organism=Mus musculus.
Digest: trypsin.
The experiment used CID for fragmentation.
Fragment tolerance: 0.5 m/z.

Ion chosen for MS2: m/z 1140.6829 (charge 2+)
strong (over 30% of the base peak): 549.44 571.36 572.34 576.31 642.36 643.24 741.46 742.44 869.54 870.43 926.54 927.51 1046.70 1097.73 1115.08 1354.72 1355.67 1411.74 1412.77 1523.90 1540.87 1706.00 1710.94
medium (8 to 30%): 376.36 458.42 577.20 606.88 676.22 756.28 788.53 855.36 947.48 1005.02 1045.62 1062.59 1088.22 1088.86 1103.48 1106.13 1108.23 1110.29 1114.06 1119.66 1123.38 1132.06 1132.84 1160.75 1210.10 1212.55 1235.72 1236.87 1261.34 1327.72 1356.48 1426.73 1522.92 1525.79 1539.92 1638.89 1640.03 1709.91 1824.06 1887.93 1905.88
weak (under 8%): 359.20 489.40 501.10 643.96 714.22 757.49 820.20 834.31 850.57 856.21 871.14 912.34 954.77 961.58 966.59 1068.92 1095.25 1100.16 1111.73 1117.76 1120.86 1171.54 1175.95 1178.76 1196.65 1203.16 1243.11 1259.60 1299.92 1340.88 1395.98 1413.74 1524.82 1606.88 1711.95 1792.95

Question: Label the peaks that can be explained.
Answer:
- b6, 869.54
- b7, 926.54
- b6 13C, 870.43
- b4, 642.36
- b5, 741.46
- y12, 1411.74
- b7 13C, 927.51
- y11, 1354.72
- y3, 576.31
- b3, 571.36
- b5 13C, 742.44
- y8, 1045.62
- b10, 1235.72
- y13-NH3, 1522.92
- b10 13C, 1236.87
- y13, 1539.92
- b2, 458.42
- y14, 1638.89
- b17-NH3, 1887.93
- y3 13C, 577.20
- y5, 788.53
- y1, 376.36
- y9, 1160.75
- y15, 1709.91
- y17 2+, 961.58
- y2, 489.40
- y14 2+, 820.20

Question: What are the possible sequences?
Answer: [TMT6plex]-EVIAVQGPPDGTVLVSIK[TMT6plex] (high, 99%)